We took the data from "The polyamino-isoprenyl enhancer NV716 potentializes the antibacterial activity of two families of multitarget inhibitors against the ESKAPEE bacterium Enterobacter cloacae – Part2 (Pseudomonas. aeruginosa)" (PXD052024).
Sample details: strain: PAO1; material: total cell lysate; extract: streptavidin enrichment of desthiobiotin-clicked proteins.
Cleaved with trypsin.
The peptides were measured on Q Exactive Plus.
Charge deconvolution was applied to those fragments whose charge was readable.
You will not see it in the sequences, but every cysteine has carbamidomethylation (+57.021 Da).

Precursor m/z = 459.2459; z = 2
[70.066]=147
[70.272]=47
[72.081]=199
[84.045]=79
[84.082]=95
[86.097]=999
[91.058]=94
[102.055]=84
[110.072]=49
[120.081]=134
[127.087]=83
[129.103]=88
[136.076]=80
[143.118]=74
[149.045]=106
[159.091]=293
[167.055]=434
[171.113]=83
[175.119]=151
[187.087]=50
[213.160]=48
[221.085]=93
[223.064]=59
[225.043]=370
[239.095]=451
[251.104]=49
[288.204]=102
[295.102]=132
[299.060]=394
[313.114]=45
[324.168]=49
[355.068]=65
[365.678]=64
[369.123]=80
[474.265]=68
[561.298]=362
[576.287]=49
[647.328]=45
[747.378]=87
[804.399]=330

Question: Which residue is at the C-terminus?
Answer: That is arginine (R).

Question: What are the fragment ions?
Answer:
m/z 175.119: y1
m/z 288.204: y2
m/z 474.265: y4
m/z 561.298: y5
m/z 747.378: y6
m/z 804.399: y7
m/z 171.113: b2
m/z 365.678: y6-NH3++
m/z 143.118: a2
m/z 84.045: Imm-E-H2O
m/z 86.097: Imm-L/I
m/z 102.055: Imm-E
m/z 159.091: Imm-W

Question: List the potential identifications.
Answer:
1) LGWSGELR: secure, 99%

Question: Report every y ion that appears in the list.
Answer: y1, y2, y4, y5, y6 and y7.

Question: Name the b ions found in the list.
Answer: b2.

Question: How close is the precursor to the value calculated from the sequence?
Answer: theoretical_mz=459.2456; error=+0.6 ppm.